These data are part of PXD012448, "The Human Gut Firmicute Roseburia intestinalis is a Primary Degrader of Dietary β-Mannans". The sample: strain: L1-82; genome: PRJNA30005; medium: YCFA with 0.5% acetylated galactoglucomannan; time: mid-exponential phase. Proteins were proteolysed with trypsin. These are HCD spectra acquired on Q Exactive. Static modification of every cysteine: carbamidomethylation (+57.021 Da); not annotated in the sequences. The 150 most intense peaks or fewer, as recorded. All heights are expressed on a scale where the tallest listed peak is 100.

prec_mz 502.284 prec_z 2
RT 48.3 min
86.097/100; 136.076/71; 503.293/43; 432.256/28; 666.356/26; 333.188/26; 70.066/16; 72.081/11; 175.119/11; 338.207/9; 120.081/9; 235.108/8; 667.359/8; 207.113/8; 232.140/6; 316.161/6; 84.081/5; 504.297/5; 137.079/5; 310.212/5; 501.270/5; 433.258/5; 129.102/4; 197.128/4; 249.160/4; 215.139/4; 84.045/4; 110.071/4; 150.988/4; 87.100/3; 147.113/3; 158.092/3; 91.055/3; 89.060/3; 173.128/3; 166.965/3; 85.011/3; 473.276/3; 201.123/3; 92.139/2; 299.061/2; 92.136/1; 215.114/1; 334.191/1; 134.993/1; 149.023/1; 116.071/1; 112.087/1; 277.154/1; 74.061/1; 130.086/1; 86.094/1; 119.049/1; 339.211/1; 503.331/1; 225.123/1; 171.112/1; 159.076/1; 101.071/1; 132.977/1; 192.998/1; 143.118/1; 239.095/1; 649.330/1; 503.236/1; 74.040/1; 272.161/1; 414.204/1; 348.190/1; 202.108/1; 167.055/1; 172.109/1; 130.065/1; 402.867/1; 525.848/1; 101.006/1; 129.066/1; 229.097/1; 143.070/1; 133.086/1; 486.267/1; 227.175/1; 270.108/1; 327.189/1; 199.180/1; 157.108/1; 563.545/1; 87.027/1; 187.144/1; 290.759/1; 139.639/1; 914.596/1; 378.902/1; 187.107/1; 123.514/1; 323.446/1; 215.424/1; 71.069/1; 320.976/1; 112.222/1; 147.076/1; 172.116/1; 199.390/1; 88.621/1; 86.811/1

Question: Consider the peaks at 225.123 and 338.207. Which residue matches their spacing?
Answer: Here the gap is 113.084, a match for leucine or isoleucine (L/I) with its residue mass of 113.084.

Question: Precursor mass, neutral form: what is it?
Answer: The neutral mass is 1002.553 Da, from (m/z − 1.00728) × 2.

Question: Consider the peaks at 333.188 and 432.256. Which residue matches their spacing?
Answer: gap=99.068; residue=valine (V); residue mass=99.068

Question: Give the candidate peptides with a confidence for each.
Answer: [-17.0265]-QLIYAVTGR
Match confidence: 0.99

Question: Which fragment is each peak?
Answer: immonium V = 72.081, immonium T = 74.061, a(1) = 84.045, immonium L/I = 86.097, immonium L/I isotope = 87.100, immonium Q = 101.071, immonium R-NH3 = 112.087, immonium Y = 136.076, immonium Y isotope = 137.079, int(AV-CO) = 143.118, y(1)-H2O = 157.108, y(1)-NH3 = 158.092, int(TG) = 159.076, int(AV) = 171.112, int(VT-CO) = 173.128, y(1) = 175.119, a(2) = 197.128, int(LI-CO) = 199.180, int(VT) = 201.123, b(2)-H2O = 207.113, y(2)-NH3 = 215.114, b(2) = 225.123, int(LI) = 227.175, y(2) = 232.140, int(YA) = 235.108, int(IY-CO) = 249.160, int(AVT) = 272.161, int(IY) = 277.154, a(3) = 310.212, y(3)-NH3 = 316.161, y(3) = 333.188, y(3) isotope = 334.191, b(3) = 338.207, b(3) isotope = 339.211, int(IYA) = 348.190, y(4) = 432.256, y(4) isotope = 433.258, y(5)-NH3 = 486.267, y(6)-NH3 = 649.330, y(6) = 666.356, y(6) isotope = 667.359